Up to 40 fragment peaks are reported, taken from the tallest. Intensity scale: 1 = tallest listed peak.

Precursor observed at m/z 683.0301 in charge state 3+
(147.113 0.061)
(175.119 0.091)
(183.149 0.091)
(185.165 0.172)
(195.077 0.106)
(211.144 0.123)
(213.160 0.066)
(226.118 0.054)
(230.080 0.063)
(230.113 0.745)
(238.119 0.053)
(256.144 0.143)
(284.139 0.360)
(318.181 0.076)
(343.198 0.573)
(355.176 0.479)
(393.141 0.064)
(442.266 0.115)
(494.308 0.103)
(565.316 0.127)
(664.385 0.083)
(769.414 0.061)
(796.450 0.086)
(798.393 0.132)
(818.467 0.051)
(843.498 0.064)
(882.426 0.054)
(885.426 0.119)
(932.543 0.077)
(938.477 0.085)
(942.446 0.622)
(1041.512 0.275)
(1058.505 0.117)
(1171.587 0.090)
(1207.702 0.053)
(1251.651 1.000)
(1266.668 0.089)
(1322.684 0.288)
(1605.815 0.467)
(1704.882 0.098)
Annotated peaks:
- 147.113: y1
- 183.149: internal-PL-CO
- 185.165: internal-LV-CO
- 211.144: internal-PL
- 213.160: internal-LV
- 230.113: b2
- 256.144: internal-PW-CO
- 284.139: internal-PW
- 343.198: b3
- 355.176: internal-PWA
- 442.266: b4
- 494.308: y4
- 565.316: internal-PWAPL
- 664.385: internal-PWAPLV
- 798.393: y7
- 885.426: y8
- 942.446: y9
- 1041.512: y10
- 1251.651: y12
- 1322.684: y13
- 1605.815: y15
- 1704.882: y16
Peptide candidates: {"TQLVPWAPLVGSGC(cam)SPHLK": "99%"}
Calculated monoisotopic mass: 2046.0721 Da
Mass error: -1.8 ppm
Intensity explained: 82%

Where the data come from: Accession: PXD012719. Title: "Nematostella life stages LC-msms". organism=Nematostella vectensis. Digestion of the proteins employed trypsin. The measurements were made on Q Exactive. Fragment peaks have been charge-reduced to 1+ wherever their charge could be determined.